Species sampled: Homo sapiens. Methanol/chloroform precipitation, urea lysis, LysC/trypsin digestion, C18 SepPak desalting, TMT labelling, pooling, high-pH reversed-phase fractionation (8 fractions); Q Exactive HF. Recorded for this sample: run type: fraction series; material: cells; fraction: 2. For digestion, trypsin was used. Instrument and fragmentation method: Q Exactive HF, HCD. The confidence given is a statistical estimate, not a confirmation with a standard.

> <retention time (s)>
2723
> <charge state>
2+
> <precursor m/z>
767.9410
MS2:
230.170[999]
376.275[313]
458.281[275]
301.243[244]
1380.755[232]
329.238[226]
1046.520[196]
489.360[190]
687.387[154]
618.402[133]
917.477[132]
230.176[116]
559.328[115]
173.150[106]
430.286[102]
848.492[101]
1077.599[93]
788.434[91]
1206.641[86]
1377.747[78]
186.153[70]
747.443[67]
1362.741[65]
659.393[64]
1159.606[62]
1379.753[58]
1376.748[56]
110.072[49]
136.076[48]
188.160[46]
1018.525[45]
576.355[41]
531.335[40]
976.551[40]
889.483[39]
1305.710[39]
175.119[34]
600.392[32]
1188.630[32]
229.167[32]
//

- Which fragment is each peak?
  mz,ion
230.170,cleaved tag
376.275,y1
458.281,b2
301.243,a1
329.238,b1
1046.520,b7
489.360,y2
687.387,b4
618.402,y3
917.477,b6
559.328,b3
430.286,a2
848.492,y5
1077.599,y7
788.434,b5
1206.641,y8
747.443,y4
659.393,a4
1159.606,b8
1018.525,a7
531.335,a3
976.551,y6
889.483,a6
600.392,y3-H2O
1188.630,y8-H2O

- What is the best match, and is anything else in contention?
    [TMT6plex]-VETQTEELK[TMT6plex] | almost certain